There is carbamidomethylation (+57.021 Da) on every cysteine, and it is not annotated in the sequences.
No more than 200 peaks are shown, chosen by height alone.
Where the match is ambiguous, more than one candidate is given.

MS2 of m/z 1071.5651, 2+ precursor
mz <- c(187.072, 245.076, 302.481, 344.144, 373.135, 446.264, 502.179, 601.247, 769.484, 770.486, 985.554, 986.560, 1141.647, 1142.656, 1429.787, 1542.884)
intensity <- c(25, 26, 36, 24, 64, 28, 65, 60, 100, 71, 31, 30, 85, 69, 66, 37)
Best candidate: DAADEVLSSLGVTDPLLDLAK (90%)
Elemental formula: C93H156N22O35
Theoretical neutral mass: 2141.1103 Da
Error: +2.5 ppm
Explained intensity: 83%
Cleavages seen: 8 of 20
From protein: Citrate synthase (PWF71_11025, A0AAJ5V9N1)
Position in protein: 325-345
Precursor neutral mass: 2141.116 Da
Residues whose order the peaks leave open: D1-A2, A3-D4, L7-L10, G11-V12, T13-D14, P15-L17, D18-K21
Fragment annotation: 187.072 b2, 245.076 int. DE, 344.144 int. DEV, 373.135 b4, 446.264 y4, 502.179 b5, 601.247 b6, 769.484 y7, 770.486 y7+i, 985.554 y9, 986.560 y9+i, 1141.647 y11, 1142.656 y11+i

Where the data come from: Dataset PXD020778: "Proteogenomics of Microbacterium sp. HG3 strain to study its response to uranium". Sample from Microbacterium sp. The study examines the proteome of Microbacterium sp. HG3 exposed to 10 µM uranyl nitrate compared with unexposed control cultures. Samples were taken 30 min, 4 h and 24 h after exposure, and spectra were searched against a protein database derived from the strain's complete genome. Recorded for this sample: strain: HG3. Proteolytic enzyme: trypsin. MS/MS acquired on Q Exactive HF.